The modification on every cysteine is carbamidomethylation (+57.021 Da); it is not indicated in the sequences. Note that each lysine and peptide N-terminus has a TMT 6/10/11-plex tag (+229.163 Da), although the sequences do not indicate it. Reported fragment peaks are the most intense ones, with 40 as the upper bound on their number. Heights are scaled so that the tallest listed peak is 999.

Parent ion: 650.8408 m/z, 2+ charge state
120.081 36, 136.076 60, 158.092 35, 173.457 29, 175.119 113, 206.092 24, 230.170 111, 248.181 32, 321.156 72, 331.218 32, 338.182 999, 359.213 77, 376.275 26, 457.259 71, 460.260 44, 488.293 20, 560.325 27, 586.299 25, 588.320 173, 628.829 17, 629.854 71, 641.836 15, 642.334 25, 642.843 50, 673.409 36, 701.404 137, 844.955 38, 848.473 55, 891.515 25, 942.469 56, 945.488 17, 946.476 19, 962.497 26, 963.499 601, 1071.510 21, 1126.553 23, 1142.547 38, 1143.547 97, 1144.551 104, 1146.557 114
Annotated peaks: 175.119 is y1 +R, 338.182 is y2 +Y, 942.469 is y7, 359.213 is b1 +E, 460.260 is b2 +T, 588.320 is b3 +Q, 701.404 is b4 +I, 848.473 is b5 +F, 963.499 is b6 +D, 1126.553 is b7 +Y, 158.092 is y1-NH3, 321.156 is y2-NH3, 945.488 is b6-H2O, 946.476 is b6-NH3, 331.218 is a1, 560.325 is a3, 673.409 is a4, 641.836 is parent-H2O++, 120.081 is imm. F, 136.076 is imm. Y, 230.170 is tag ion
Leading candidate: ETQIFDYR
Estimated probability: 99%
Competing matches: -
Chemical formula: C56[13C]4H90N13[15N]O18
Monoisotopic mass: 1299.6662 Da
Bonds covered: 7 of 7
Measured neutral mass: 1299.667 Da

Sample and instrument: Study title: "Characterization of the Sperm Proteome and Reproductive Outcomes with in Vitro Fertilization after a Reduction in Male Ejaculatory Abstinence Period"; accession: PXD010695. Biological source: Homo sapiens. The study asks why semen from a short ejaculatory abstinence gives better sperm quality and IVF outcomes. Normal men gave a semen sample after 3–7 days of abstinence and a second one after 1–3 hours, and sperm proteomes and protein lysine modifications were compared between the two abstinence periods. Proteins were subjected to digestion with trypsin. Instrument and fragmentation method: Orbitrap Fusion, HCD.